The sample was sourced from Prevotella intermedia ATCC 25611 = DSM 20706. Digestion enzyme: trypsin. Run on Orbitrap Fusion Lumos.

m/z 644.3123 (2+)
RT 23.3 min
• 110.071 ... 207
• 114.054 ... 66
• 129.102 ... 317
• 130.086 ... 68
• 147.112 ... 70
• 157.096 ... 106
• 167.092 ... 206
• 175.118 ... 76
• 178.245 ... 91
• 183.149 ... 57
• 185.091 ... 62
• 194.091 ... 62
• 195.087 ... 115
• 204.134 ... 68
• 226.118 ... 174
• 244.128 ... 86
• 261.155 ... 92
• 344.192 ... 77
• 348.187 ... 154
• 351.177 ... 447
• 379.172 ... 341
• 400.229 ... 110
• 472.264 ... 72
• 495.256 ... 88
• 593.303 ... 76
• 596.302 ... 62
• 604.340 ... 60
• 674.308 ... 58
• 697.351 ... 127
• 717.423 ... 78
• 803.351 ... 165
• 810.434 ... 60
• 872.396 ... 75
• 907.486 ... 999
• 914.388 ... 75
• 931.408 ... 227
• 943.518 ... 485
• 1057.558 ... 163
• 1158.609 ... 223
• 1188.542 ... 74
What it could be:
1. VGSIQEEEP(+15.99)QR, probability 45%
Precursor neutral mass: 1286.610 Da
Fragment matches:
129.10  a2
157.10  b2
175.12  y1
226.12  b3-H2O
244.13  b3
596.30  b6-H2O
674.31  y5
803.35  y6
872.40  b8
914.39  y7-NH3
931.41  y7
1188.54  y10